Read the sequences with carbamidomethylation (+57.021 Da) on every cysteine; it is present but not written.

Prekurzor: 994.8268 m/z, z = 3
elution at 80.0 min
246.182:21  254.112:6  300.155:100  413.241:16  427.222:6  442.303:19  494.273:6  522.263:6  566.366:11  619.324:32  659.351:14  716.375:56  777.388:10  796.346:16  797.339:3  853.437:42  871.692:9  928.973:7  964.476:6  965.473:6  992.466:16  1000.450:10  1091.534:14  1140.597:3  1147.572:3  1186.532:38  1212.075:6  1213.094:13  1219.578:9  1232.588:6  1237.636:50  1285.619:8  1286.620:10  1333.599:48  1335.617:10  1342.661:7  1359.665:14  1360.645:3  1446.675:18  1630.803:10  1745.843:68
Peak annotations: 246.182 y2, 442.303 y4, 659.351 y6, 716.375 y7, 853.437 y8, 427.222 y8++, 1140.597 y11, 1237.636 y12, 619.324 y12++, 1212.075 y22++, 1285.619 y23++, 300.155 b3, 413.241 b4, 1147.572 b9, 1359.665 b11, 1630.803 b14, 1745.843 b15, 965.473 b17++, 1360.645 b25-NH3++
Matches: {"DALLFWNMRPDASLDPSSLHGGCPVVK": 0.99}
Modified residues: only the fixed ones | Formula: C132H204N36O39S2 | Theoretical neutral mass: 2981.4528 Da | Explained intensity: 63% | Backbone bonds with an ion: 14 of 26 | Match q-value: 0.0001 | Protein: Prolyl 4-hydroxylase 5 (P4H5, Q24JN5) | Organism: Arabidopsis thaliana | Precursor neutral mass: 2981.459 Da

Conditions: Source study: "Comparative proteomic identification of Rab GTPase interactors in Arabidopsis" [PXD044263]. Source species: Arabidopsis thaliana. Conditions of this sample: strain: Col-0; material: roots; treatment: naphthyl acetic acid; dose: 5 µM; time: 3 days after treatment (17 days growth); medium: 0.3x Murashige and Skoog, 1% sucrose, liquid; extract: anti-GFP co-immunoprecipitation of crosslinked microsomes. Proteolysis was carried out with trypsin. Spectra from Q Exactive.